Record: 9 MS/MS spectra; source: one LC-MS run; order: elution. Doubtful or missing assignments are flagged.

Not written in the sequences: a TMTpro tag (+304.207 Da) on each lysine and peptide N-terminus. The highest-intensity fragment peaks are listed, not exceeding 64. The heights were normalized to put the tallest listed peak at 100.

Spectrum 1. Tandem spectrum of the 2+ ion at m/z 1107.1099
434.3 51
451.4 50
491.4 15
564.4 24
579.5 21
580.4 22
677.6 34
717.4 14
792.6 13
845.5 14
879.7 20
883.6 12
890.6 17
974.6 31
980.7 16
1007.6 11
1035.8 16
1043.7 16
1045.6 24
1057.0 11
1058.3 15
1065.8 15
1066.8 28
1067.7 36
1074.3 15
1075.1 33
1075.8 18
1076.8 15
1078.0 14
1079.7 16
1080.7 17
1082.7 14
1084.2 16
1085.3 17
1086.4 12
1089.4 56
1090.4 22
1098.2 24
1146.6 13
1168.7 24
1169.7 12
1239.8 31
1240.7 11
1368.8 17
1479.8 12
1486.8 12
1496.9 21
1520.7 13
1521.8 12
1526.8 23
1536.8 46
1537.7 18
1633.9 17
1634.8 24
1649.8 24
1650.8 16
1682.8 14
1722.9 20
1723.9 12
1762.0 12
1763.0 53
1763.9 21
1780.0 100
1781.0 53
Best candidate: EPSVQEATSTSDILK (prob. 0.99)
Monoisotopic mass: 2212.2084 Da; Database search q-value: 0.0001
Fragment assignments: y14 = 1780.0 | b14 = 1763.0 | y14 13C = 1781.0 | b1 = 434.3 | y1 = 451.4 | b12 = 1536.8 | y7 = 1067.7 | y3 = 677.6 | y9 = 1239.8 | b6 = 974.6 | b13 = 1649.8 | y8 = 1168.7 | p-H2O++ = 1098.2 | y2 = 564.4 | b7 = 1045.6 | y11 = 1496.9 | b14 13C = 1763.9 | y5 = 879.7 | b12 13C = 1537.7 | y14++ = 890.6 | y10 = 1368.8 | b13 13C = 1650.8 | y6 = 980.7 | b4 = 717.4 | b5 = 845.5 | y13 = 1682.8 | y4 = 792.6 | b8 = 1146.6 | y14-H2O = 1762.0 | y8 13C = 1169.7 | y11-NH3 = 1479.8 | y9 13C = 1240.7

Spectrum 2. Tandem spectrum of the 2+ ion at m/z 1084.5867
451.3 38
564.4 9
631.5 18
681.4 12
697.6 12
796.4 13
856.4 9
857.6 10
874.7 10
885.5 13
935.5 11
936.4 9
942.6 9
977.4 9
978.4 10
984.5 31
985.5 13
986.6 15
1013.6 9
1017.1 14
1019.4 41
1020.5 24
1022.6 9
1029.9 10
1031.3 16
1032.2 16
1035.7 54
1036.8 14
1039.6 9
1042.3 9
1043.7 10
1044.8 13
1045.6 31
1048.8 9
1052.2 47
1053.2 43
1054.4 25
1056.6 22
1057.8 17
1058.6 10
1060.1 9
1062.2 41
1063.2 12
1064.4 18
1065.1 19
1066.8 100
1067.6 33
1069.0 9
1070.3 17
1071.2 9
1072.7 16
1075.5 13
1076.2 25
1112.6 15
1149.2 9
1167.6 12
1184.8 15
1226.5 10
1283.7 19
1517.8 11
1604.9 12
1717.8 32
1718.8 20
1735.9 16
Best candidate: QMSSFVQNGSTFVK (prob. 0.99)
Monoisotopic mass: 2167.1593 Da; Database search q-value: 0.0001
Fragment assignments: y1 = 451.3 | b13 = 1717.8 | b6 = 984.5 | y7 = 1056.6 | b13 13C = 1718.8 | y9 or b9 = 1283.7 | y7 13C = 1057.8 | y13 = 1735.9 | b7 = 1112.6 | y8 = 1184.8 | p-H2O++ = 1075.5 | b6 13C = 985.5 | y5 = 885.5 | y8-NH3 = 1167.6 | y3 = 697.6 | y12 = 1604.9 | y11 = 1517.8 | b8 = 1226.5 | y6 = 942.6 | y7-NH3 = 1039.6 | b2 = 564.4

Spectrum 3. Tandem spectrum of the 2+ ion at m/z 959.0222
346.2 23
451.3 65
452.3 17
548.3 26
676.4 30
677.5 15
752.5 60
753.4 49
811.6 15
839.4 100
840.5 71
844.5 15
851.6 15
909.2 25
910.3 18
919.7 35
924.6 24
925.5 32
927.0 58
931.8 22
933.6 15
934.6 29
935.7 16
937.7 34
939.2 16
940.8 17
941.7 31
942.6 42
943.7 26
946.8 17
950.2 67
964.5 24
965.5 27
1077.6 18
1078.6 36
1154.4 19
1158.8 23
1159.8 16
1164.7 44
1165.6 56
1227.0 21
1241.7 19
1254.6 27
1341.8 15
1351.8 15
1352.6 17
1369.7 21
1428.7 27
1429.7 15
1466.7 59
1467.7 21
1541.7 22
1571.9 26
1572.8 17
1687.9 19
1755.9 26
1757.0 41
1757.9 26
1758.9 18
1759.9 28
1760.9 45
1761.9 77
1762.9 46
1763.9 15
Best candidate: ALSSPAELQAAIDGNR (prob. 0.75)
Fragment assignments: p-H2O++ = 950.2 | b7-H2O = 942.6 | y12 = 1254.6 | y14 = 1428.7 | a3 = 548.3 | b7-H2O 13C = 943.7 | b13 = 1571.9 | y3 = 346.2 | y15 = 1541.7 | b13 13C = 1572.8 | y13 = 1341.8 | y8 = 844.5 | y14 13C = 1429.7

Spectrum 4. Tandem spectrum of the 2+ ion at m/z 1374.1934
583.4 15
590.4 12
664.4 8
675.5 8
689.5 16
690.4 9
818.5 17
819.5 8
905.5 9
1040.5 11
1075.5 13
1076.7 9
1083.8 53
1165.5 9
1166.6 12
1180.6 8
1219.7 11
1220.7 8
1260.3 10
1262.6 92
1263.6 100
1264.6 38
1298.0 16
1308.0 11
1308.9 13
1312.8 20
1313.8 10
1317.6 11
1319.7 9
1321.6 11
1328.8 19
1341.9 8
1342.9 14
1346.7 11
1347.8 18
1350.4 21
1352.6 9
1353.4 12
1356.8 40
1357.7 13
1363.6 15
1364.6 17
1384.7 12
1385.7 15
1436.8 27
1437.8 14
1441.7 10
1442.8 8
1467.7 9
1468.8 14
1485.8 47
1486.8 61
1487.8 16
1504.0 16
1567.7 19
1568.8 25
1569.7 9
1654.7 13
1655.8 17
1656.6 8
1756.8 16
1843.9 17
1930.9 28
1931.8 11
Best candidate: ATLVESSTSGFTPGGGGSSVSMIASR (prob. 0.90)
Monoisotopic mass: 2746.3768 Da; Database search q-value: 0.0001
Fragment assignments: y14 = 1262.6 | b12 = 1485.8 | a11 = 1356.8 | y17 = 1567.7 | b5 = 818.5 | y18 13C = 1655.8 | b4 = 689.5 | y15 = 1363.6 | y13++ = 583.4 | y18 = 1654.7 | b3 = 590.4 | b11 = 1384.7 | b10-H2O = 1219.7 | y15-NH3 = 1346.7 | b12-H2O = 1467.7 | b6 = 905.5 | y13 = 1165.5 | b4 13C = 690.4 | b10-H2O 13C = 1220.7 | b5 13C = 819.5 | b9 = 1180.6 | y6 = 664.4

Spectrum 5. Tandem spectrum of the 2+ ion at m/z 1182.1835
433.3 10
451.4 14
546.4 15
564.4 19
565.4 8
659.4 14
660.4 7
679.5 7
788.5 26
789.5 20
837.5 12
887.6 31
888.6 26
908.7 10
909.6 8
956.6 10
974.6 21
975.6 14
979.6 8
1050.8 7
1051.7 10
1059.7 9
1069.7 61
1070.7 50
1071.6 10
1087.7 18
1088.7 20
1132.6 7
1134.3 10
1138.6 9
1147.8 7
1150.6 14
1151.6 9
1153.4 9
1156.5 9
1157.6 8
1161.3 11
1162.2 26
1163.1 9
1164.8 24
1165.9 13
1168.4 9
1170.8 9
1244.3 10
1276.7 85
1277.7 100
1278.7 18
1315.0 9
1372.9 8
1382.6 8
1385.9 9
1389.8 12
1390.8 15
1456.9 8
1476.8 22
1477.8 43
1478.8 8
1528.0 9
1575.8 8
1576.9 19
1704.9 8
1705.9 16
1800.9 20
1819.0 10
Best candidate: QIIEVSLPEAAASADLK (prob. 0.99)
Monoisotopic mass: 2362.3605 Da; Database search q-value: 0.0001
Fragment assignments: y10 = 1276.7 | b7-H2O = 1069.7 | b7-H2O 13C = 1070.7 | b5 = 887.6 | b4 = 788.5 | y12 = 1476.8 | b6 = 974.6 | y2 = 564.4 | b7 = 1087.7 | b2 = 546.4 | y1 = 451.4 | b3 = 659.4 | b6 13C = 975.6 | y11 = 1389.8 | y5 = 837.5 | b6-H2O = 956.6 | b1 = 433.3 | y6 = 908.7 | a7 = 1059.7 | y13 = 1575.8 | y14 = 1704.9 | y2 13C = 565.4 | y7 = 979.6 | y11-NH3 = 1372.9 | y8 = 1050.8 | y3 = 679.5 | b3 13C = 660.4

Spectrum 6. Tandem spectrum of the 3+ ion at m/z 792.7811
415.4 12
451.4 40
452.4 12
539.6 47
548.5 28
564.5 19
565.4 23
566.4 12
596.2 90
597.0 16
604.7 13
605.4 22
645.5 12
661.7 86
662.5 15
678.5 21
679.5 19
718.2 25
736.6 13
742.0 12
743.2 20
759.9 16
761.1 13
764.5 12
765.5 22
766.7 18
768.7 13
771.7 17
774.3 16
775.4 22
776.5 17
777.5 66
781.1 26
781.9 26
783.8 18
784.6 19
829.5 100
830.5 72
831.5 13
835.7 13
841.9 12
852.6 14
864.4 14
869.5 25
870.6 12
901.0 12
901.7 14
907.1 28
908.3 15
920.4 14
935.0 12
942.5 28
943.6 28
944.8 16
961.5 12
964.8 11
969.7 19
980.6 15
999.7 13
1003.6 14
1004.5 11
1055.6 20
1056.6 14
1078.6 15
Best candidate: FLLSDQSLLLLPEYHQR (prob. 0.90)
Monoisotopic mass: 2375.3174 Da; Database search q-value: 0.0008
Fragment assignments: y6 = 829.5 | b8-H2O++ = 596.2 | b9++ = 661.7 | y7 = 942.5 | b10++ = 718.2 | b2 = 565.4 | b4 = 765.5 | b3 = 678.5 | y8 = 1055.6 | a6 = 980.6 | y8 13C = 1056.6

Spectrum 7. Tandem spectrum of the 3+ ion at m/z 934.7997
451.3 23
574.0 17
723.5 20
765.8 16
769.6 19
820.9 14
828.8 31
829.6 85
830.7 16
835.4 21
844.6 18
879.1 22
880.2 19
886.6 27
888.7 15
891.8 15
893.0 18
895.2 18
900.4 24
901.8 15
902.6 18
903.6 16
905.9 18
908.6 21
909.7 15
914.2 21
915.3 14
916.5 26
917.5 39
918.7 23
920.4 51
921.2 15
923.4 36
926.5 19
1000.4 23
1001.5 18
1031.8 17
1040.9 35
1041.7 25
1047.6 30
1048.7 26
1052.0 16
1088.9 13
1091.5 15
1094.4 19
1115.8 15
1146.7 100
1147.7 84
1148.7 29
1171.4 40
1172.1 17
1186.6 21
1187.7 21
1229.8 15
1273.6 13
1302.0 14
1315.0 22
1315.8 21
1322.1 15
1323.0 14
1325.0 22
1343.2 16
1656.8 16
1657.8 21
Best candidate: FLGFFMVPAQSSWNYNFMGVR (prob. 0.99)
Monoisotopic mass: 2801.3783 Da; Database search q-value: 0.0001
Fragment assignments: b7 = 1146.7 | b7 13C = 1147.7 | b17++ = 1171.4 | b15++ = 1040.9 | y14++ = 828.8 | b6 = 1047.6 | y7 = 886.6 | b5 = 916.5 | y8 = 1000.4 | y9 = 1186.6 | y6 = 723.5 | b4 = 769.6 | b13-H2O++ = 893.0 | y8 13C = 1001.5 | b15-H2O++ = 1031.8 | y14 = 1656.8 | y10 = 1273.6

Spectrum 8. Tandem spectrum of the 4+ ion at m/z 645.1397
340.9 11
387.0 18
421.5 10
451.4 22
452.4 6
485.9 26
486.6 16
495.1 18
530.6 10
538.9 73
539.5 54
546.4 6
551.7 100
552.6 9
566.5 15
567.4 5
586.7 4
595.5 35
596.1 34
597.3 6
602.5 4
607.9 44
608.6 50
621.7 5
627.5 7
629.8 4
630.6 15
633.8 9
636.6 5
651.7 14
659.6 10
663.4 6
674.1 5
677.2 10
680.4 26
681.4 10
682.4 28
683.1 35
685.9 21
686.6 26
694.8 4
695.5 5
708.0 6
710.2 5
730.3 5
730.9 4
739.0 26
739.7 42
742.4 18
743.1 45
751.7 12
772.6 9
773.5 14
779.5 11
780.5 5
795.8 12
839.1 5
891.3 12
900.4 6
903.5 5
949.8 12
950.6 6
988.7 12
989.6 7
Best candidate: QIIISEIISSLPSIVNDK (prob. 0.99)
Monoisotopic mass: 2576.5286 Da; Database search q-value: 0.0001
Fragment assignments: y7++ = 538.9 | y8++ = 595.5 | y10++ = 682.4 | y11++ = 739.0 | y3 = 680.4 | y1 = 451.4 | y2 = 566.5 | b9++ = 651.7 | b15++ = 949.8 | y12++ = 795.8 | b11++ = 751.7 | b6 = 988.7 | b14-H2O++ = 891.3 | y4 = 779.5 | y3++ = 340.9 | y3 13C = 681.4 | b3 = 659.6 | b4 = 772.6 | b6 13C = 989.6 | b14++ = 900.4 | y3-NH3 = 663.4 | b2 = 546.4 | y1 13C = 452.4 | y2 13C = 567.4 | y4 13C = 780.5

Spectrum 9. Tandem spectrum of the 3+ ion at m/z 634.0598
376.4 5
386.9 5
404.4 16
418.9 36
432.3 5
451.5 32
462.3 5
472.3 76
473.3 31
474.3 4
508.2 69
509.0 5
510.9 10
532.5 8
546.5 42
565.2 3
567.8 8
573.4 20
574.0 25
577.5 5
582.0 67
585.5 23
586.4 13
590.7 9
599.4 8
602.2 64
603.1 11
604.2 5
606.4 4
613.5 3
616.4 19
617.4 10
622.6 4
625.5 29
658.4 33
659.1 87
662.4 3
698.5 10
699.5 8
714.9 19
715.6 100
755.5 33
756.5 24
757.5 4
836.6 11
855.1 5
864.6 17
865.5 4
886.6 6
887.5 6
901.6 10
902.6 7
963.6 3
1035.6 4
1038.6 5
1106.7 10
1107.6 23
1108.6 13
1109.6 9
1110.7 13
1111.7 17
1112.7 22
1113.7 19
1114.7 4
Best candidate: QLLLELMGILPTVR (prob. 0.99)
Monoisotopic mass: 1899.1552 Da; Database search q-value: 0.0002
Fragment assignments: y4 = 472.3 | b8++ = 602.2 | b2 = 546.5 | b9++ = 658.4 | y7 = 755.5 | b5++ = 451.5 | y4 13C = 473.3 | y5 = 585.5 | b7++ = 573.4 | b10++ = 714.9 | y10-NH3 = 1111.7 | y10-H2O = 1110.7 | y6 = 698.5 | b5 = 901.6 | b5 13C = 902.6 | y8 = 886.6

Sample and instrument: This sample is of Homo sapiens origin. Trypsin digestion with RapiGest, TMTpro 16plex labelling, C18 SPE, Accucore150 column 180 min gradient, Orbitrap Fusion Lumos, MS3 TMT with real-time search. Conditions of this sample: strain: HEK293T; material: cultured cells; extract: AHA-labelled newly synthesized proteins, streptavidin enrichment. The protein sample was treated with trypsin for digestion. Peptides were fragmented with CID and the spectra were recorded on Orbitrap Fusion Lumos. Fragment masses are of low resolution, good to about 0.5 m/z.